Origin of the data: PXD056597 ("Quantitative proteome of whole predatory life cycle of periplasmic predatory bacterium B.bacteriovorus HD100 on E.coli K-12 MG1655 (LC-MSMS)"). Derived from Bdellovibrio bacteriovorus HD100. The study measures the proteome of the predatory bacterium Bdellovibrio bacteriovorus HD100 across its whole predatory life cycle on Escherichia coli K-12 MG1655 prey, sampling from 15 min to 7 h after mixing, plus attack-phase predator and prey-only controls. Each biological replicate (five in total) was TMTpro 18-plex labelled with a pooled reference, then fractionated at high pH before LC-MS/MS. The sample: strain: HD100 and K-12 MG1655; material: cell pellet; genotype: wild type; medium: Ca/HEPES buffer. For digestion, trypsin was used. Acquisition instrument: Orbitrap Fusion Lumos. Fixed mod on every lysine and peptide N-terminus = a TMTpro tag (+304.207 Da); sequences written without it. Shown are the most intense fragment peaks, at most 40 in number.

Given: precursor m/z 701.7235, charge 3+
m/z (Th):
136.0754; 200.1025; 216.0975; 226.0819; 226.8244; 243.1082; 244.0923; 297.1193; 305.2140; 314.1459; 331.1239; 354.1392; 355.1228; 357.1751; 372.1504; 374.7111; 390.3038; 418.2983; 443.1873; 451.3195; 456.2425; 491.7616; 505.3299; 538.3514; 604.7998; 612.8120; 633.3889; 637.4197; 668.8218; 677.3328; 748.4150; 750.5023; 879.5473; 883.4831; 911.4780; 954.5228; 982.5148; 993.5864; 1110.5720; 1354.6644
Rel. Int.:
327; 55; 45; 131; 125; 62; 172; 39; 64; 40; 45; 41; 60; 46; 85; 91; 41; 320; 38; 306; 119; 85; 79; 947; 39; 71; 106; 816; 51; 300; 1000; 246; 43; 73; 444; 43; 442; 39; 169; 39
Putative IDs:
#1 ISQDYAQNEIVSK - 99%
Mods: only the fixed ones
Chemical formula: C80[13C]14H153N19[15N]4O30
Theoretical neutral mass: 2102.1505 Da
Precursor mass error: -0.9 ppm
Share of listed intensity explained: 86%
Backbone bonds with an ion: 12 of 12
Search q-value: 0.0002
Protein match: AMP-ligase (Bd3151, Q6MIK4)
Measured neutral mass: 2102.149 Da
Residues whose order the peaks leave open: none
Assignments:
- immonium Y, 136.0754
- internal-AQ, 200.1025
- internal-SQ, 216.0975
- internal-QN, 243.1082
- internal-QD, 244.0923
- intact tag, 305.2140
- internal-AQN, 314.1459
- internal-SQD, 331.1239
- internal-QNE-H2O, 354.1392
- internal-NEI, 357.1751
- internal-QNE, 372.1504
- a1, 390.3038
- b1, 418.2983
- internal-AQNE, 443.1873
- y1, 451.3195
- internal-NEIV, 456.2425
- b2, 505.3299
- y2, 538.3514
- b3, 633.3889
- y3, 637.4197
- b4, 748.4150
- y4, 750.5023
- y5, 879.5473
- a5, 883.4831
- b5, 911.4780
- a6, 954.5228
- b6, 982.5148
- y6, 993.5864
- b7, 1110.5720